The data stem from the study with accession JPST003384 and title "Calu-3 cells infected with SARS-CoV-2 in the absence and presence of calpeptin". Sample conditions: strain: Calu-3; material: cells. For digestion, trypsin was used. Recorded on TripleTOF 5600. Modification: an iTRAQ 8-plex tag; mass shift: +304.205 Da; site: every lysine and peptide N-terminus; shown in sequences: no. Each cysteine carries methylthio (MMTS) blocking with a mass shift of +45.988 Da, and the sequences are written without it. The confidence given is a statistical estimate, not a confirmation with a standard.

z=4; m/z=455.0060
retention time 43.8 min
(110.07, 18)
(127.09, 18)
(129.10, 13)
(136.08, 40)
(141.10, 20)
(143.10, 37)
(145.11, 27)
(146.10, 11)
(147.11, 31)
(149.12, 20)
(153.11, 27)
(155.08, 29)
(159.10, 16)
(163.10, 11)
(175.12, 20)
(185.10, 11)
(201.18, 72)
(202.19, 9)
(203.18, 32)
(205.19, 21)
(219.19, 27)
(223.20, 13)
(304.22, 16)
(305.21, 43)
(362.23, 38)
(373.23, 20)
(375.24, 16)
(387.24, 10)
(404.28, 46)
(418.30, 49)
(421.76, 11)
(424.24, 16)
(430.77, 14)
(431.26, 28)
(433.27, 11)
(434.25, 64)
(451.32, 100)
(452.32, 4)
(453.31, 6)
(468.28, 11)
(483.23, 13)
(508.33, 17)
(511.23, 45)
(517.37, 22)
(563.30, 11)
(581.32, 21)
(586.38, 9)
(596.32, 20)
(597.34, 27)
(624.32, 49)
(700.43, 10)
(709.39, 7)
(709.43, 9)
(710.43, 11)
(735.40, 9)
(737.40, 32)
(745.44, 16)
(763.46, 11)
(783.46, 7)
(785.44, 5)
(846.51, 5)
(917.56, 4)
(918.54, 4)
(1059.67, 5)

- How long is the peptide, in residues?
  The peptide is 12 residues long.

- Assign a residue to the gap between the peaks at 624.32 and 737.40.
  Delta = 113.08; match: leucine or isoleucine (L/I) (residue mass 113.08).

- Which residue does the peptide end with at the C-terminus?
  That is lysine (K).

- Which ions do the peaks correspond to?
  y1 +K (451.32), y2 +G (508.33), y5 +PGT (763.46), y6++ +P (430.77), y9++ +LYG (597.34), b1 +G (362.23), b2 +C (511.23), b3 +L (624.32), b4 +L (737.40), y5-H2O (745.44), y5-H2O++ (373.23), y6-H2O++ (421.76), a3 (596.32), Y immonium (136.08)

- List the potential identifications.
  1) GCLLYGPPGTGK (99%)

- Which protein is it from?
  26S proteasome regulatory subunit 10B (PSMC6, P62333), residues 169 to 180.

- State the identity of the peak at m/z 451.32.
  m/z 451.32 is due to y1, that is, the last residue (K), charge 1+.